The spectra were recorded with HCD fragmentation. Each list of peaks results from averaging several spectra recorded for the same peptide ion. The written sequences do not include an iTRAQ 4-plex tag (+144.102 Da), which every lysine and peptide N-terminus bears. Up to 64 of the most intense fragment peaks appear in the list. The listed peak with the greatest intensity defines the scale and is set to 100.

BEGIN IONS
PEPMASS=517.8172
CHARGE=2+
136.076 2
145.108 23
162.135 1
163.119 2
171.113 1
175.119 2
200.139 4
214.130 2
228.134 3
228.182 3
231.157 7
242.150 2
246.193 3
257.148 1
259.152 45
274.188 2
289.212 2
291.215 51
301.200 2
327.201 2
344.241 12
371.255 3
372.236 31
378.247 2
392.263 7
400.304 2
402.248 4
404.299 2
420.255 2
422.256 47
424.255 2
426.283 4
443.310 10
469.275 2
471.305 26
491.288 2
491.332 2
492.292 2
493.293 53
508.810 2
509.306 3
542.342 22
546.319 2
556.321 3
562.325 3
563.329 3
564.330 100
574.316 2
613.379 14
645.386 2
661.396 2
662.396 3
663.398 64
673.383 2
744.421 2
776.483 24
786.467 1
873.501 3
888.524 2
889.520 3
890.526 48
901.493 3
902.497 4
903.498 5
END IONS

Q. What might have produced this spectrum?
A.
1. NIVAAMK, 0.99

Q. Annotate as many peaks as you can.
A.
- y4, 564.330
- y5, 663.398
- y3, 493.293
- y1, 291.215
- y2, 422.256
- b1, 259.152
- b2, 372.236
- b3, 471.305
- y6, 776.483
- intact tag, 145.108
- b4, 542.342
- b5, 613.379
- a2, 344.241
- a3, 443.310
- a1, 231.157
- precursor-NH3²⁺, 509.306
- internal VAA, 242.150
- y4-H2O, 546.319
- y1-NH3, 274.188
- precursor-H2O²⁺, 508.810
- b6, 744.421
- internal VA, 171.113

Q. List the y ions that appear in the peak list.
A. y1, y2, y3, y4, y5 and y6.

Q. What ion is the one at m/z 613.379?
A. The peak at m/z 613.379 is b5: the first 5 residues (NIVAA), charge 1+.

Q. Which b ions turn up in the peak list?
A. b1, b2, b3, b4, b5 and b6.